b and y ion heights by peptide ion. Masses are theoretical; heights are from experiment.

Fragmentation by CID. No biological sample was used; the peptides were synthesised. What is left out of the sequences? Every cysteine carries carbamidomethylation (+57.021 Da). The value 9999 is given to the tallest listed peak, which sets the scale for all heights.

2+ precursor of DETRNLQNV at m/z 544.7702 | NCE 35
[232.1292, 2500] y2;[245.0768, 700] b2;[346.1245, 300] b3;[360.1878, 1200] y3;[365.1799, 200] b6^2+;[422.7354, 700] y7^2+;[429.2092, 900] b7^2+;[473.2718, 400] y4;[486.2307, 9999] b8^2+;[487.2567, 2700] y8^2+
[502.2256, 1100] b4;[587.3148, 400] y5;[616.2686, 400] b5;[729.3526, 2300] b6;[743.4158, 400] y6;[844.4636, 900] y7;[857.4112, 5800] b7;[971.4541, 200] b8;[973.5061, 300] y8

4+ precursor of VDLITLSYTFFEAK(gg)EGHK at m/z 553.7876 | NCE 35
[215.1026, 1600] b2;[328.1867, 1300] b3;[341.1932, 100] y3;[353.8455, 100] y8^3+;[356.6905, 200] y5^2+;[392.2090, 300] y6^2+;[402.8683, 400] y9^3+;[436.5508, 1400] y10^3+;[441.2708, 1100] b4;[456.7303, 300] y7^2+
[470.2358, 100] y4;[490.9052, 3999] y11^3+;[519.9160, 8398] y12^3+;[530.2645, 2300] y8^2+;[542.3184, 1600] b5;[591.2932, 1200] y14^3+;[603.7988, 3999] y9^2+;[628.9879, 1000] y15^3+;[654.3226, 6498] y10^2+;[655.4025, 9999] b6
[666.6826, 4499] y16^3+;[689.3458, 200] b17^3+;[705.0248, 600] y17^3+;[712.3737, 200] y5;[735.8542, 5800] y11^2+;[742.4345, 700] b7;[779.3702, 7699] y12^2+;[835.9123, 1600] y13^2+;[886.4361, 1200] y14^2+;[905.4979, 200] b8
[942.9781, 400] y15^2+

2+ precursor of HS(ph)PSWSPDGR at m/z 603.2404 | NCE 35
[232.1404, 5898] y2;[305.0645, 4699] b2;[347.1674, 300] y3;[359.1694, 1000] y6^2+;[444.2201, 2900] y4;[451.2118, 300] y8^2+;[489.1494, 300] b4;[516.1846, 300] b9^2+;[531.2521, 4899] y5;[534.7109, 500] y9^2+
[675.2286, 700] b5;[717.3315, 1400] y6;[762.2607, 600] b6;[804.3635, 600] y7;[859.3134, 200] b7;[901.4163, 9999] y8;[974.3404, 4599] b8;[1031.3618, 200] b9;[1068.4147, 500] y9

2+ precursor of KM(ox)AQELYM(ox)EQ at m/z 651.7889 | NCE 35
[276.1190, 1899] y2;[347.1747, 700] b3;[359.1836, 200] b6^2+;[423.1544, 5400] y3;[440.7153, 300] b7^2+;[475.2333, 1600] b4;[514.2330, 700] b8^2+;[578.7543, 3200] b9^2+;[586.2177, 8500] y4;[604.2759, 3601] b5
[699.3018, 3601] y5;[717.3600, 9701] b6;[828.3444, 2400] y6;[880.4233, 9999] b7;[956.4030, 1000] y7;[1027.4401, 8998] y8;[1156.5013, 6201] b9